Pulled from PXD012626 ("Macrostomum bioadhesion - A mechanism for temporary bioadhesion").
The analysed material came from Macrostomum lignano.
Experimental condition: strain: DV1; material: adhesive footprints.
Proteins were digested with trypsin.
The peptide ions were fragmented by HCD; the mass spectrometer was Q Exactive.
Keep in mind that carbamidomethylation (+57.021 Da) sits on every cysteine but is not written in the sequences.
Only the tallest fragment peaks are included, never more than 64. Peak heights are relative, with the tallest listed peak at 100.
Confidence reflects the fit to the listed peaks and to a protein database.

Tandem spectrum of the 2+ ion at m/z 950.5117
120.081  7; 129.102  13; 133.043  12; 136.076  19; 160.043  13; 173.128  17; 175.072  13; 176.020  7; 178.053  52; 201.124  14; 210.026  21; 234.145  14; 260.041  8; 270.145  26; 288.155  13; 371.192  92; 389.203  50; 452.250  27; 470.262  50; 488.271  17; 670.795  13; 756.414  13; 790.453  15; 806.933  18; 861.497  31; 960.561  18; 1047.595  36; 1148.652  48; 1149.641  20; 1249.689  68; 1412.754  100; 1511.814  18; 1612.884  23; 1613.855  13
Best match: SSITVYTTSVAWRLTSK
Estimated confidence: firm
Lower-ranked matches: none in contention
Modifications: none
Calculated mass: 1899.0102 Da
Matched intensity: 76%
Precursor neutral mass: 1899.009 Da
Residues whose order the peaks leave open: W12-T15, S16-K17
Peak labels: y2 +SK (234.15) | y6 (790.45) | y7 +A (861.50) | y8 +V (960.56) | y9 +S (1047.60) | y10 +T (1148.65) | y11 +T (1249.69) | y12 +Y (1412.75) | y13 +V (1511.81) | y13++ (756.41) | y14++ +T (806.93) | b2 +SS (175.07) | b3 +I (288.16) | b4 +T (389.20) | b5 +V (488.27) | y1-H2O (129.10) | b3-H2O (270.15) | b4-H2O (371.19) | b5-H2O (470.26) | internal SI-CO (173.13) | internal SI (201.12) | imm. Y (136.08)